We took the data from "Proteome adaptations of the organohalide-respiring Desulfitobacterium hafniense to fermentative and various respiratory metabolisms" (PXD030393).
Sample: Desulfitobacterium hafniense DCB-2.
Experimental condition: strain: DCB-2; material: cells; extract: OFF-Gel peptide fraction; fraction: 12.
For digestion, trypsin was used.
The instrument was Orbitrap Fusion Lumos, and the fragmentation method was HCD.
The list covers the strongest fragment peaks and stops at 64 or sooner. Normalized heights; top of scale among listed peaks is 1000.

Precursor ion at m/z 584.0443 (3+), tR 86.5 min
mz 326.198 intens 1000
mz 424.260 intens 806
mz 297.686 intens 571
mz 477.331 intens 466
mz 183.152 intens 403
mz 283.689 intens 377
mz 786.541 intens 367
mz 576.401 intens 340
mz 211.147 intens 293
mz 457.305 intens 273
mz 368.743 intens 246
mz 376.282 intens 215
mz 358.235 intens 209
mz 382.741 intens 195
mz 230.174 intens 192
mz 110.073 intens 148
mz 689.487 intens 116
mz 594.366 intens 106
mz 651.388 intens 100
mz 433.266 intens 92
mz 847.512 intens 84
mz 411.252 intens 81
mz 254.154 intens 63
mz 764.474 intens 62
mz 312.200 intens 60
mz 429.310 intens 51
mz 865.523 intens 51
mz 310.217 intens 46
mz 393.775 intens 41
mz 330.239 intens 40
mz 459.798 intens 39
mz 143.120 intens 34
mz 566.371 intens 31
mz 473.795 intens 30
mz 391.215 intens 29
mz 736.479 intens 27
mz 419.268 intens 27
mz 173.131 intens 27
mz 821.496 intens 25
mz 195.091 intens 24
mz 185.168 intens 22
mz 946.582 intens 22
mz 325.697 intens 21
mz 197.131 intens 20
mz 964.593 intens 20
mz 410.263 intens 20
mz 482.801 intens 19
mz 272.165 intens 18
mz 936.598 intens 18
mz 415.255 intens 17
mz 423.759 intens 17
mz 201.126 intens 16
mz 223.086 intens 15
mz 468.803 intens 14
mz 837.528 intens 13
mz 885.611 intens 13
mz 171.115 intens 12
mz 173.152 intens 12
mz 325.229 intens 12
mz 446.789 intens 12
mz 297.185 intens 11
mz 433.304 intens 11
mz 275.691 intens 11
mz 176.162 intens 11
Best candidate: (+229.16)-QVHGLTVPLVTK(+229.16) - near certain
Error: +11.0 ppm; Share of listed intensity explained: 86%; Taxon: Desulfitobacterium hafniense; Neutral mass: 1749.111 Da; Order taken from the database: none
Identified fragments:
mz 326.198 intens 1000 "b4++"
mz 424.260 intens 806 "b6-H2O++"
mz 297.686 intens 571 "b3++"
mz 477.331 intens 466 "y2+"
mz 183.152 intens 403 "int PL-CO"
mz 283.689 intens 377 "n/a"
mz 786.541 intens 367 "y5+"
mz 576.401 intens 340 "y3+"
mz 211.147 intens 293 "int PL"
mz 457.305 intens 273 "b2+"
mz 368.743 intens 246 "n/a"
mz 376.282 intens 215 "y1+"
mz 358.235 intens 209 "b1+"
mz 382.741 intens 195 "b5++"
mz 230.174 intens 192 "whole tag"
mz 110.073 intens 148 "immonium H"
mz 689.487 intens 116 "y4+"
mz 594.366 intens 106 "b3+"
mz 651.388 intens 100 "b4+"
mz 433.266 intens 92 "b6++"
mz 847.512 intens 84 "b6-H2O+"
mz 411.252 intens 81 "n/a"
mz 254.154 intens 63 "int GLT-H2O"
mz 764.474 intens 62 "b5+"
mz 312.200 intens 60 "n/a"
mz 429.310 intens 51 "a2+"
mz 865.523 intens 51 "b6+"
mz 310.217 intens 46 "int VPL"
mz 393.775 intens 41 "y5++"
mz 330.239 intens 40 "a1+"
mz 459.798 intens 39 "n/a"
mz 143.120 intens 34 "int GL-CO"
mz 566.371 intens 31 "a3+"
mz 473.795 intens 30 "b7-H2O++"
mz 391.215 intens 29 "n/a"
mz 736.479 intens 27 "a5+"
mz 419.268 intens 27 "n/a"
mz 173.131 intens 27 "int TV-CO"
mz 821.496 intens 25 "n/a"
mz 195.091 intens 24 "int HG"
mz 185.168 intens 22 "n/a"
mz 946.582 intens 22 "b7-H2O+"
mz 325.697 intens 21 "n/a"
mz 197.131 intens 20 "int VP"
mz 964.593 intens 20 "b7+"
mz 410.263 intens 20 "n/a"
mz 482.801 intens 19 "b7++"
mz 272.165 intens 18 "int GLT"
mz 936.598 intens 18 "a7+"
mz 415.255 intens 17 "n/a"
mz 423.759 intens 17 "n/a"
mz 201.126 intens 16 "int TV"
mz 223.086 intens 15 "n/a"
mz 468.803 intens 14 "n/a"
mz 837.528 intens 13 "a6+"
mz 885.611 intens 13 "y6+"
mz 171.115 intens 12 "int GL"
mz 173.152 intens 12 "n/a"
mz 325.229 intens 12 "n/a"
mz 446.789 intens 12 "n/a"
mz 297.185 intens 11 "n/a"
mz 433.304 intens 11 "n/a"
mz 275.691 intens 11 "n/a"
mz 176.162 intens 11 "n/a"